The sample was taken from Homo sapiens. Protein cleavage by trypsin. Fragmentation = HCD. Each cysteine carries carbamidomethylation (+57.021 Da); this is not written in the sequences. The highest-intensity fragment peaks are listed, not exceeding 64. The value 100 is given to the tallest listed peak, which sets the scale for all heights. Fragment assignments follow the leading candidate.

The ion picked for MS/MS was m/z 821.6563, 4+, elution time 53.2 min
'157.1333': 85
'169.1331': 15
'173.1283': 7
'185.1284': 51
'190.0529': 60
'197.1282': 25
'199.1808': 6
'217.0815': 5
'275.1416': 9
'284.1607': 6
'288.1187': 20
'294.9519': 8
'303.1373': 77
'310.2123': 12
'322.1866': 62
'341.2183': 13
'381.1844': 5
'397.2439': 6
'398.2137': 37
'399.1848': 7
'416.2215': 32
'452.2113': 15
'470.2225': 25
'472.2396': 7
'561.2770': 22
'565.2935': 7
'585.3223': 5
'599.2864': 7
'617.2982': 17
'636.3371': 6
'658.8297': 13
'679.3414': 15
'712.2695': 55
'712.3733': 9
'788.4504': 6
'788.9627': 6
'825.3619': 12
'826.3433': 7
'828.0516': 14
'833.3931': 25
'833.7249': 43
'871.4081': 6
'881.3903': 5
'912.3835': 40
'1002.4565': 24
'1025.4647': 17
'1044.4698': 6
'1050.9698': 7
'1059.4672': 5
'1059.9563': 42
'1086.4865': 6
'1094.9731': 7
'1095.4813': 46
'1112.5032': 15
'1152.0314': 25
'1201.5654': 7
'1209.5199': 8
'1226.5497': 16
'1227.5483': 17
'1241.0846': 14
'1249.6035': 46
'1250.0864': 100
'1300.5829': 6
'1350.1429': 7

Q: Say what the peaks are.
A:
a2 157.1333
internal PV-CO 169.1331
b2 185.1284
internal PV 197.1282
internal DT 217.0815
internal ADT 288.1187
internal IPV 310.2123
y2 322.1866
internal SIPV 397.2439
b5 472.2396
b6 585.3223
y5 679.3414
y13 2+ 833.3931
y22 3+ 833.7249
y23 3+ 871.4081
y7 881.3903
y17 2+ 1002.4565
y8 1044.4698
y18-H2O 2+ 1050.9698
y18 2+ 1059.9563
y19-H2O 2+ 1086.4865
y19 2+ 1095.4813
y20 2+ 1152.0314
y21 2+ 1201.5654
y22-H2O 2+ 1241.0846
y22 2+ 1250.0864
y10 1300.5829
y24 2+ 1350.1429

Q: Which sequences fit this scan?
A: AIADTLSIPVIAN[Deamidated]GGSHDHIQQYSDIEDFR - 98%

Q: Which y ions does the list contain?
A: y2, y5, y7, y8, y10, y13, y17, y18, y19, y20, y21, y22, y23 and y24.

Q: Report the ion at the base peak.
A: You are looking at y22 2+ at m/z 1250.0864, which corresponds to the last 22 residues (PVIANGGSHDHIQQYSDIEDFR), charge 2+.